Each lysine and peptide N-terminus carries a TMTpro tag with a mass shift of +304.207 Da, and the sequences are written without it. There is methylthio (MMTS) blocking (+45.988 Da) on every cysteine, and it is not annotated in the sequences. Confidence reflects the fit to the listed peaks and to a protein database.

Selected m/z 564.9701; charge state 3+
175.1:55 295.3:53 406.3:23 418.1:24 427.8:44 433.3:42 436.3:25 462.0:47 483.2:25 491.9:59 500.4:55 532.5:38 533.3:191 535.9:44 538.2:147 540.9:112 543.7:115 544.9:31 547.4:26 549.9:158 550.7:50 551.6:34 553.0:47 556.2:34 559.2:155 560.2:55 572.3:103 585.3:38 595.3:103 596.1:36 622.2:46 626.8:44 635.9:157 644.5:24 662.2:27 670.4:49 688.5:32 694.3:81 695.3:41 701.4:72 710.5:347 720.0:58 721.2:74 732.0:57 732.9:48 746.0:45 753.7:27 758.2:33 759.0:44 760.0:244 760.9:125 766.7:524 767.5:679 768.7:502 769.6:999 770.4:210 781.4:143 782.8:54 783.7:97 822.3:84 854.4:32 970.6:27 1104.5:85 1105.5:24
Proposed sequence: QRPGQQVATCVR
Confidence: 99%
Mods: only the fixed ones
Molecular formula: C63[13C]7H122N22[15N]2O20S2
Mass error: +0.0 ppm
Neutral mass: 1691.888 Da
What each peak is: {"710.5": "b10++", "760.0": "b11++", "549.9": "b7++", "635.9": "b9++", "559.2": "p-H2O+++", "543.7": "y10-H2O++", "540.9": "b7-H2O++", "572.3": "b2-NH3", "595.3": "y5", "1104.5": "y10", "822.3": "y7", "694.3": "y6", "175.1": "y1", "500.4": "b6++", "553.0": "y10++", "433.3": "b1", "695.3": "y6 13C", "585.3": "b8++", "596.1": "y5 13C", "854.4": "b5-NH3", "1105.5": "y10 13C"}

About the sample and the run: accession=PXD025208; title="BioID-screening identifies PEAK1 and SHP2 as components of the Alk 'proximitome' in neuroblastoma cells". The analysed material came from Homo sapiens. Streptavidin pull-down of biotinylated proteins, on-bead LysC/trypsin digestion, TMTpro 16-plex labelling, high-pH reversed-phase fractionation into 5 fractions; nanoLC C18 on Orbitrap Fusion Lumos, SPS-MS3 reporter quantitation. The sample: strain: neuroblastoma cell line expressing inducible ALK-BirA*; material: cells; extract: streptavidin pull-down of biotinylated proteins. The digest was prepared with trypsin. The measurements used Orbitrap Fusion Lumos as the mass spectrometer and CID for fragmentation. Fragment m/z values are accurate only to about 0.5.